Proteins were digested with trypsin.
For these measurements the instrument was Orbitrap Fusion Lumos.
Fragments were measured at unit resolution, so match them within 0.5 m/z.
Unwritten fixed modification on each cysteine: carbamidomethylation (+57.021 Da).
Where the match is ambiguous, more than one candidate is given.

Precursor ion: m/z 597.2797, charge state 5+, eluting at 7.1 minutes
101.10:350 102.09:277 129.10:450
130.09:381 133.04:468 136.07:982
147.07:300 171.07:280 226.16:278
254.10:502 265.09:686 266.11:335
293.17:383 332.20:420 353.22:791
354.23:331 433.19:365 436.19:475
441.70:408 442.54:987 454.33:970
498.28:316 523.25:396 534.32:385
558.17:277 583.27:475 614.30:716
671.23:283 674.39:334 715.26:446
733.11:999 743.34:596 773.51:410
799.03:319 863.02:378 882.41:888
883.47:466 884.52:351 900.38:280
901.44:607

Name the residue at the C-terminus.
K (lysine).

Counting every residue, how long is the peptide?
Length: 25 residues.

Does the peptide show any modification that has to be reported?
Nope.

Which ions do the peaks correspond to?
147.07 y1 +K, 534.32 y4 +NCI, 671.23 y5 +H, 882.41 y7 +PN, 733.11 y12++, 863.02 y14++ +EM, 254.10 b2 +RP, 353.22 b3 +V, 454.33 b4 +T, 614.30 b5 +C, 743.34 b6 +E, 226.16 a2, 900.38 a8, 129.10 a1 or y1-H2O, 436.19 b7++ or b4-H2O, 883.47 y7 iso1

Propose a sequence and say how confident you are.
* RPVTCEQGCGLEMPKDELPNHNCIK 99%

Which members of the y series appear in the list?
y1, y4, y5, y7, y12 and y14.

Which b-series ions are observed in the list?
b2, b3, b4, b5 and b6.

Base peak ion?
The peak at m/z 733.11 belongs to y12++, i.e. the last 12 residues (PKDELPNHNCIK), charge 2+.

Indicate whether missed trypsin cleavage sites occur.
Cleavage was missed after K15, for a total of 1.